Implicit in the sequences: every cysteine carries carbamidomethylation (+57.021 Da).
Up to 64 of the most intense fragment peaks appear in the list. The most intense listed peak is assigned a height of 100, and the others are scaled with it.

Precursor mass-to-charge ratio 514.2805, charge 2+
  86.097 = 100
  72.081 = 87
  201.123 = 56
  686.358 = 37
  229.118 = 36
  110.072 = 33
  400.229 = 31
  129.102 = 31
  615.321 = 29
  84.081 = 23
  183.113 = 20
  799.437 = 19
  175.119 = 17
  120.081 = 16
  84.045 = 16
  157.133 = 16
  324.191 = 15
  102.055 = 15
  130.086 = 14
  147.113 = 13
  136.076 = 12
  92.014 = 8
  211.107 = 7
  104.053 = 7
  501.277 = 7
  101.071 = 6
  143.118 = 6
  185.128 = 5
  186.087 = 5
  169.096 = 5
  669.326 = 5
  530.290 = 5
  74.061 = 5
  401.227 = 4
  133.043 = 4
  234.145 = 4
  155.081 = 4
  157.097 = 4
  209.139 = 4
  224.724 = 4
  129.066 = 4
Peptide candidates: {"EVLANTPAGR": "very high"}
Modified residues: none | Monoisotopic mass: 1026.5458 Da | Matched intensity: 71% | Cleavages seen: 6 of 9 | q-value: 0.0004 | Protein: Calponin-homology (CH) domain-containing protein (PANT1444_LOCUS3009, A0A7S0HBS6) | Position in protein: 50-59 | Protein's organism: Phaeocystis antarctica
Peak labels: 72.081 -> V immonium, 74.061 -> T immonium, 84.045 -> E-18 immonium, 86.097 -> L/I immonium, 101.071 -> int AG-28, 102.055 -> a1, 129.066 -> int AG, 157.133 -> int LA-28, 169.096 -> int PA, 175.119 -> y1, 185.128 -> int LA, 186.087 -> int AN, 201.123 -> a2, 211.107 -> b2-18, 229.118 -> b2, 324.191 -> b3-18, 400.229 -> y4, 501.277 -> y5, 615.321 -> y6, 669.326 -> y7-17, 686.358 -> y7, 799.437 -> y8

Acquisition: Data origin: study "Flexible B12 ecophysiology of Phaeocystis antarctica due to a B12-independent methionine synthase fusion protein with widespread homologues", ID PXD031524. Organism: Phaeocystis antarctica. The protein sample was treated with trypsin for digestion. Source instrument: Q Exactive.